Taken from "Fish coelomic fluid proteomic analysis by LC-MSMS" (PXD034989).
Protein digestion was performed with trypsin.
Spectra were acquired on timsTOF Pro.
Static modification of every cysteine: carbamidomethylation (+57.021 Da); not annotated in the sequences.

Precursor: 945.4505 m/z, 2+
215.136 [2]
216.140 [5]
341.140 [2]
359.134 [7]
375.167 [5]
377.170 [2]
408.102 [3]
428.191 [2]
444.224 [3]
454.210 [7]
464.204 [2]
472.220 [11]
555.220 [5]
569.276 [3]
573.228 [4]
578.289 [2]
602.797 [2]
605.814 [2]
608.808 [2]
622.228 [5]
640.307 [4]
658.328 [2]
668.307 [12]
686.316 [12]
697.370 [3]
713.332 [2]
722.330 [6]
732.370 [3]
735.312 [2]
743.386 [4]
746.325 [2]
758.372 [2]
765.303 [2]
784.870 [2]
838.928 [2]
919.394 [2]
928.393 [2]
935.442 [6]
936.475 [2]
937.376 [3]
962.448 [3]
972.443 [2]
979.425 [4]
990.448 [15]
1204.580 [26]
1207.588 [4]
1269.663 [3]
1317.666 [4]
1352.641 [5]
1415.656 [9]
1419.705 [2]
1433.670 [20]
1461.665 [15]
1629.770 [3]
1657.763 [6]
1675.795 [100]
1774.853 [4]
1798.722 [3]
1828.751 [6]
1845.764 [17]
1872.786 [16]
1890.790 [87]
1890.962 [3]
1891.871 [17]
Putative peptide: DVPCTIPKPFLCSCPV
Chance of being right: 95%
Other candidates: none found
PTMs: only the fixed ones | Molecular formula: C83H132N20O24S3 | Theoretical neutral mass: 1888.8885 Da | Intensity explained: 43% | Bonds covered: 8 of 15 | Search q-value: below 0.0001 | Precursor neutral mass: 1888.886 Da
Assigned peaks: 1675.795 is b14, 1204.580 is y10, 686.316 is b6, 668.307 is b6-H2O, 472.220 is int(PCTI), 359.134 is int(PCT), 1657.763 is b14-H2O, 622.228 is y5, 555.220 is b5-H2O, 375.167 is y3, 573.228 is b5, 1317.666 is y11, 1774.853 is y15, 979.425 is y8, 743.386 is int(PKPFLC), 697.370 is int(PCTIPK), 569.276 is int(PCTIP), 602.797 is y10^2, 735.312 is y6, 765.303 is int(PFLCSC), 758.372 is b13^2, 215.136 is y2, 578.289 is b10^2